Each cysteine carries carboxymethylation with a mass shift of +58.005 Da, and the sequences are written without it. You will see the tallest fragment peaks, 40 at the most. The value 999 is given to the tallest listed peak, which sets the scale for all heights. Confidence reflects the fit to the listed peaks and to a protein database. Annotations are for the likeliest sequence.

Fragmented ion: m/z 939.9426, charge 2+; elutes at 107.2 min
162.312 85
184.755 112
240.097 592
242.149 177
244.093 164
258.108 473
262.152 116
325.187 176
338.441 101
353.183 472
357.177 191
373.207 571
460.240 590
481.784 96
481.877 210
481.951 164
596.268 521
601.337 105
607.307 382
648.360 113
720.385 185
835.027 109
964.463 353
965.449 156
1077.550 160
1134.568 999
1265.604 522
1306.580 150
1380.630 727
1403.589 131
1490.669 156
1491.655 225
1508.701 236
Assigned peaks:
  373.207 y3
  460.240 y4
  607.307 y5
  720.385 y6
  964.463 y8
  1077.550 y9
  1134.568 y10
  1265.604 y11
  1380.630 y12
  1508.701 y13
  258.108 b2
  1490.669 y13-H2O
  1491.655 y13-NH3
  240.097 b2-H2O
  353.183 b3-H2O
  596.268 b5-H2O
  242.149 int. QL
  244.093 int. QD
  357.177 int. LQD
Hits: {"EQLQDMGLEDLFSPEK": "near certain"}
Mods: none
Chemical formula: C81H127N19O30S
Error: -0.6 ppm
Share of listed intensity explained: 81%
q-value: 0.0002
Organism: Bos taurus
Residues whose order the peaks leave open: E1-Q2, E9-D10, P14-K16

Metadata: The analysed material came from Homo sapiens. Recorded for this sample: strain: adipose-derived mesenchymal stromal cells; material: conditioned medium; treatment: none (resting); extract: proteins retained on 3 kDa filter. Digestion was done with trypsin. What were the spectra measured on? Orbitrap Fusion.